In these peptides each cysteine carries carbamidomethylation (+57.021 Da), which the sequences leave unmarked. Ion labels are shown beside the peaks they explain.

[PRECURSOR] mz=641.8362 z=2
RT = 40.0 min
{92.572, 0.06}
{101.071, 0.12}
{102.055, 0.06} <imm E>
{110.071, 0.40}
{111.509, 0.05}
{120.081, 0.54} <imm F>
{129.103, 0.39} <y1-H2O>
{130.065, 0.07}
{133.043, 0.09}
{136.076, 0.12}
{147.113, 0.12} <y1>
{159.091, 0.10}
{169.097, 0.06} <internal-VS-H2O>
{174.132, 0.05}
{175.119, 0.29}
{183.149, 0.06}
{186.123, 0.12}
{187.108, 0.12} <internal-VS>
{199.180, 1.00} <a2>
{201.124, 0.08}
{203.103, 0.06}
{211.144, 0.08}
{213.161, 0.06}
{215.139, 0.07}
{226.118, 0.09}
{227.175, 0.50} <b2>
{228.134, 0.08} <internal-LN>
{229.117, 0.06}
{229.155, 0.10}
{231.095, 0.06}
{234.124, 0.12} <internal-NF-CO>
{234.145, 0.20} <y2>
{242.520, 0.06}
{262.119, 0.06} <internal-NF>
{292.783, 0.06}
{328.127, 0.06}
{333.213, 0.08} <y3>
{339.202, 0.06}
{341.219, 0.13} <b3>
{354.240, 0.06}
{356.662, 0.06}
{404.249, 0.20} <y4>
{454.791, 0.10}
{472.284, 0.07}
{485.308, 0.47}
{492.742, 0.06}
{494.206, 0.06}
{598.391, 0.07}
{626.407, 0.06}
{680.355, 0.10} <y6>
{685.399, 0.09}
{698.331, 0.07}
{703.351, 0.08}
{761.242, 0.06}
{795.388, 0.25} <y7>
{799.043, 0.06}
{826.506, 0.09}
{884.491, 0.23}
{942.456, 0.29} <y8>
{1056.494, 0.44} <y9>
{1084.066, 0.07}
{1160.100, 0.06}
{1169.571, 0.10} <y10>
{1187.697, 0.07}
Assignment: LLNFDEFAVSK
Est. probability: 0.99
Elemental formula: C60H91N13O18 | Calculated mass: 1281.6605 Da | Precursor error: -2.1 ppm | Protein match: FH1/FH2 domain-containing protein 1 (FHOD1, Q9Y613) | Protein positions: 720-730 | Neutral mass: 1281.658 Da | Order not fixed by the main ion series: E6-F7

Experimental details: Source organism: Homo sapiens. Sample details: run type: fraction series; strain: MHCC97H; material: cells; health: hepatocellular carcinoma; method: Q Exactive, data-dependent LC-MS/MS; fraction: fraction 12. Dissociation method: HCD.